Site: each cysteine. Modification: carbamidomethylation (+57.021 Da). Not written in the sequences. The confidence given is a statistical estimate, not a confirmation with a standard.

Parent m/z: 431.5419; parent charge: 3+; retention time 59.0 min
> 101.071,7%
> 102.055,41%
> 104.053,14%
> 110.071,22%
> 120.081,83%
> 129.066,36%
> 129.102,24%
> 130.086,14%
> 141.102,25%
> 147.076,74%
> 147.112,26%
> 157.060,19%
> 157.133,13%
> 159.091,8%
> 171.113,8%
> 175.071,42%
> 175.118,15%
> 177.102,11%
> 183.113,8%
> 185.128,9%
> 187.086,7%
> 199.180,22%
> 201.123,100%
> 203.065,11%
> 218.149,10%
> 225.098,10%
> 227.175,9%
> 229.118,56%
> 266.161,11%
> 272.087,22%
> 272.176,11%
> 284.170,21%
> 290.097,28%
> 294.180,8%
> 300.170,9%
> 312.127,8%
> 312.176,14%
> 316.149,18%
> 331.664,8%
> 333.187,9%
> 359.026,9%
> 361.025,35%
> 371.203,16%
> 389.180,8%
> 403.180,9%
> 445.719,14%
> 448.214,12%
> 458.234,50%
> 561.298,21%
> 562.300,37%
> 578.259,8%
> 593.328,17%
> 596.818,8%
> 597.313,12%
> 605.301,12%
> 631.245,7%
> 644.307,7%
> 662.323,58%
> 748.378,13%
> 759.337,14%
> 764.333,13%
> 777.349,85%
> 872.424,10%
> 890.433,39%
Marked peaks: 201.12 -> internal DL-28, 777.35 -> y(7), 120.08 -> imm(F), 147.08 -> a(2), 662.32 -> y(6), 229.12 -> internal DL, 458.23 -> y(4), 175.07 -> b(2), 890.43 -> y(8), 290.10 -> b(3), 147.11 -> y(1), 129.10 -> y(1)-18, 110.07 -> imm(H), 272.09 -> b(3)-18, 199.18 -> internal LL-28, 284.17 -> y(2), 157.06 -> b(2)-18, 316.15 -> internal SDL, 371.20 -> y(3), 445.72 -> y(8)^2, 759.34 -> y(7)-18, 130.09 -> y(1)-17, 605.30 -> y(5), 266.16 -> y(2)-18, 177.10 -> y(3)-18^2, 203.07 -> internal SD, 225.10 -> internal SH, 872.42 -> y(8)-18, 227.18 -> internal LL, 403.18 -> b(4), 389.18 -> y(7)^2, 331.66 -> y(6)^2, 312.13 -> internal SSH, 644.31 -> y(6)-18
Possible sequences:
- SSDLLDGFSSHK: 99%
PTMs: none
Monoisotopic mass: 1291.6044 Da
Mass error: -0.4 ppm
Bond coverage: 10 of 11
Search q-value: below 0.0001
Source protein: Aminotransferase class I/classII large domain-containing protein (AXG93_496s1190, A0A176VR21)
Residues: 960-971
Precursor neutral mass: 1291.604 Da
Residues the ladder does not order: none

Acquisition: In terms of species, the sample is from Marchantia polymorpha. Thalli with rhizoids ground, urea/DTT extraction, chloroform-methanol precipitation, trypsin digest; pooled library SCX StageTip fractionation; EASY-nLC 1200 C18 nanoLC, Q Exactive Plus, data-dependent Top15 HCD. Recorded for this sample: run type: fraction series; material: thallus with rhizoids; pooled conditions: Tak-1, Tak-2, Mpfer-1, Mpmri-1; extract: strong cation exchange fractionation; fraction: SCX fraction 8. Proteolysis was carried out with trypsin. The peptide ions were fragmented by HCD; the mass spectrometer was Q Exactive Plus.